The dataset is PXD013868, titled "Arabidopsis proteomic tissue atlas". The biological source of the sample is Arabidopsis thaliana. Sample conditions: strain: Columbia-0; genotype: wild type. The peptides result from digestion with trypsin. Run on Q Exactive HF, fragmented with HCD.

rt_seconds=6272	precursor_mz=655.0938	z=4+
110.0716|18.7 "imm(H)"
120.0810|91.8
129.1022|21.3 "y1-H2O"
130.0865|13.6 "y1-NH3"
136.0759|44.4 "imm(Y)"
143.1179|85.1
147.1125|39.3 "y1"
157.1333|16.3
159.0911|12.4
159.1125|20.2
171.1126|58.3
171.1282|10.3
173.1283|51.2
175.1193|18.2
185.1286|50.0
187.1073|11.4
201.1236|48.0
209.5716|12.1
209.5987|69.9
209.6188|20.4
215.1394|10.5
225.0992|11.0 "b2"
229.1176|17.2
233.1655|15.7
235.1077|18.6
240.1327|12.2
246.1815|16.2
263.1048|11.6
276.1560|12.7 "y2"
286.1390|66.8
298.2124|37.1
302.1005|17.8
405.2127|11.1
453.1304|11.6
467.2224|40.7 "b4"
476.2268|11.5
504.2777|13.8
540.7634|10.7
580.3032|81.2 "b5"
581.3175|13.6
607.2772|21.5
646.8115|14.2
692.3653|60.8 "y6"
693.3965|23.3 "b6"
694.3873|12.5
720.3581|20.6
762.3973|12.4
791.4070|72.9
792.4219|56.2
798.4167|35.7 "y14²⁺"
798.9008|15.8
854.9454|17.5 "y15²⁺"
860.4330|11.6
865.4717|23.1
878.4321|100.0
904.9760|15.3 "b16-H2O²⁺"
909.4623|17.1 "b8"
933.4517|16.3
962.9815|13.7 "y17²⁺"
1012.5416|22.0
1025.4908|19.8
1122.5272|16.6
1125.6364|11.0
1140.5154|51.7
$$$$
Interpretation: HSLEILSELATRDPYTVAMTLEK (probable)
Formula: C115H189N29O38S | Theoretical neutral mass: 2616.3469 Da | Matched intensity: 25% | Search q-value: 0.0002
Another precursor seems to contribute: GLDFSALMDDVK [z=2] - 171.11 [b2]; 246.18 [y2]; 286.14 [b3]; 607.28 [y5]; 720.36 [y6]; 878.43 [y8]; 1025.49 [y9]; 1140.52 [y10]